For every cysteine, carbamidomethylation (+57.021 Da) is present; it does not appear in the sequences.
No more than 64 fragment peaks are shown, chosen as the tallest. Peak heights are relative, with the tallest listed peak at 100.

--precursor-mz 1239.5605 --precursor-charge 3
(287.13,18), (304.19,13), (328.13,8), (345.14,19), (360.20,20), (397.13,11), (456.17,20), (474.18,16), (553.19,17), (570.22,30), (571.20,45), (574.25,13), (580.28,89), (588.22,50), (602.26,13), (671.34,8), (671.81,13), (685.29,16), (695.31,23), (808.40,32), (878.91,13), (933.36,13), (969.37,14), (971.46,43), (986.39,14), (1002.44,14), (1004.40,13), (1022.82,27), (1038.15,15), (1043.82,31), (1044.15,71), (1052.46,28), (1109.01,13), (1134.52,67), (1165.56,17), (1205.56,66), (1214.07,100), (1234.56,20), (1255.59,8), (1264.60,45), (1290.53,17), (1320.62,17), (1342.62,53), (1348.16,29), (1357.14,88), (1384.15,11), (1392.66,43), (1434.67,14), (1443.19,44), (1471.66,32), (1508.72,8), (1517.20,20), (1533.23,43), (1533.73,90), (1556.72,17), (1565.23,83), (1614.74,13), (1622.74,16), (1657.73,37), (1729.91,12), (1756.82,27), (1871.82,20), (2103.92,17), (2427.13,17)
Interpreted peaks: 287.13 int GQT, 345.14 b4, 456.17 b5-18, 474.18 b5, 570.22 b6-18, 571.20 b6-17, 580.28 y4, 588.22 b6, 602.26 int PM[Oxidation]TAGQ, 671.34 int PLLTMD, 671.81 y10(2+), 695.31 y5, 808.40 y6, 878.91 y13(2+), 933.36 b9, 971.46 y7, 986.39 b10-18, 1004.40 b10, 1052.46 y16(2+), 1109.01 y17(2+), 1134.52 y8, 1165.56 y18(2+), 1205.56 y9, 1214.07 y19(2+), 1255.59 y20-18(2+), 1264.60 y20(2+), 1290.53 b13, 1342.62 y10, 1357.14 y22(2+), 1384.15 y23-17(2+), 1392.66 y23(2+), 1434.67 y24-17(2+), 1443.19 y24(2+), 1471.66 y11, 1533.23 y26-64(2+), 1533.73 y26-64(2+)+i, 1556.72 y26-17(2+), 1565.23 y26(2+), 1657.73 y12, 1756.82 y13, 1871.82 y14, 2103.92 y16, 2427.13 y19
Call: TGN[Deamidated]AENPM[Oxidation]TAGQTPLLTMDVWEHAYYLDYQNR
Posterior probability: 90%
Modified residues: deamidation on N3 and oxidation on M8
Calculated monoisotopic mass: 3715.6559 Da
Precursor mass error: +1.0 ppm
Matched intensity: 79%
Bond coverage: 22 of 31
Residues whose order the peaks leave open: T1-A4, P7-M8, G11-Q12, T17-M18, Y29-R32

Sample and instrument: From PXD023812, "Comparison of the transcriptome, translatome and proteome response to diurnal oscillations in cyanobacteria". The specimen is from Synechocystis sp. PCC 6803 substr. GT-I. Bead-beating lysis in 8 M urea/TEAB, DTT/CAA reduction-alkylation, Lys-C then trypsin digestion, C18 Sep-Pak cleanup; nanoLC on 50 cm C18 column, 90 min gradient, Q Exactive HF data-dependent Top 8 acquisition. Experimental condition: strain: PCC 6803 substrain GT-I; material: cells; medium: BG-11; setting: turbidostat photobioreactor, artificial day-night light regime, 7% CO2. The protein sample was treated with trypsin for digestion. The spectra come from Q Exactive HF, and fragmentation was by HCD.